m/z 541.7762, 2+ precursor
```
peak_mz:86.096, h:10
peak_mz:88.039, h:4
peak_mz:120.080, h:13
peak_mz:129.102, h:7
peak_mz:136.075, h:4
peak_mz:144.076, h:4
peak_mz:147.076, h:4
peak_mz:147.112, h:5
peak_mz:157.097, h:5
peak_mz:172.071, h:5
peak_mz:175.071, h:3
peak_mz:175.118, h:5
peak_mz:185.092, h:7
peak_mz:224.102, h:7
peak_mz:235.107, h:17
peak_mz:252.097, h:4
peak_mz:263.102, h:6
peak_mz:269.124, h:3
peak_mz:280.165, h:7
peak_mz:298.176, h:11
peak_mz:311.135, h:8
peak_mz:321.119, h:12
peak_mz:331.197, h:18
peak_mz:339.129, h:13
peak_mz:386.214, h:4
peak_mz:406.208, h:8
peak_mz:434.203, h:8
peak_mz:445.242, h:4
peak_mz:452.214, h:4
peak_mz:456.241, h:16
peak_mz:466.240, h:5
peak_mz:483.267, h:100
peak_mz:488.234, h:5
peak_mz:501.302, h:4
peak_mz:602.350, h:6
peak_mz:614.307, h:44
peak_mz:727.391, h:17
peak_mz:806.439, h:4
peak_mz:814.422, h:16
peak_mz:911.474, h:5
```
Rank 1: NGPSLMPGGPR
Confidence in the match: 99%
Elemental formula: C45H75N15O14S | Calculated mass: 1081.5339 Da | Explained intensity: 66% | Measured neutral mass: 1081.538 Da | Order not shown by the fragments: N1-G2, G8-P10
Interpreted peaks:
mz,ion
483.267,y5
614.307,y6
727.391,y7
814.422,y8
456.241,y9^2+
339.129,b4-17
298.176,internal PSL
86.096,Imm-L/I
185.092,internal PS
280.165,internal PSL-18
175.118,y1
911.474,y9
172.071,b2
466.240,y5-17
157.097,internal PS-28
252.097,b3-17
386.214,y4
452.214,b5-17
144.076,a2
269.124,b3

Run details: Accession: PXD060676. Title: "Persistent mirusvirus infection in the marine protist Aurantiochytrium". The sample: organism: Aurantiochytrium limacinum; strain: ATCC MYA-1381. Digested with trypsin. Fragmentation was carried out by HCD, with Orbitrap Fusion Lumos as the instrument.